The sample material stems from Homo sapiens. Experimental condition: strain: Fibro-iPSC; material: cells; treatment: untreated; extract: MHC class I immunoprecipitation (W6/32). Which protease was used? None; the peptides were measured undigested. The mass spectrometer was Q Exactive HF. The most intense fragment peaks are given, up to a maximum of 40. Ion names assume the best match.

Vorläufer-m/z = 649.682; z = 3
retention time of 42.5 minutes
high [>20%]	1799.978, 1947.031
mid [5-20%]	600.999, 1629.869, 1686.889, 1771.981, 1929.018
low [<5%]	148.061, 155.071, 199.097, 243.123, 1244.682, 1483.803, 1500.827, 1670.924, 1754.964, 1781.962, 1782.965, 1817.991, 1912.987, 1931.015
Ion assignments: y1 +E at 148.061 | y15 at 1817.991 | b10 at 1244.682 | b12 +KQ at 1500.827 | b13 +E at 1629.869 | b14 +G at 1686.889 | b15 +I at 1799.978 | y14-H2O at 1670.924 | b3-H2O^2 at 199.097 | b12-NH3 at 1483.803 | b15-H2O at 1781.962 | b15-NH3 at 1782.965 | a15 at 1771.981 | prec at 1947.031
Best hit: EERFRVAIKDKQEGIE [0.90]
Modifications: none | Calculated mass: 1946.0221 Da | Matched intensity: 86% | Bonds covered: 6 of 15 | Protein's organism: Homo sapiens | Order not fixed by the main ion series: E2-D10, K11-Q12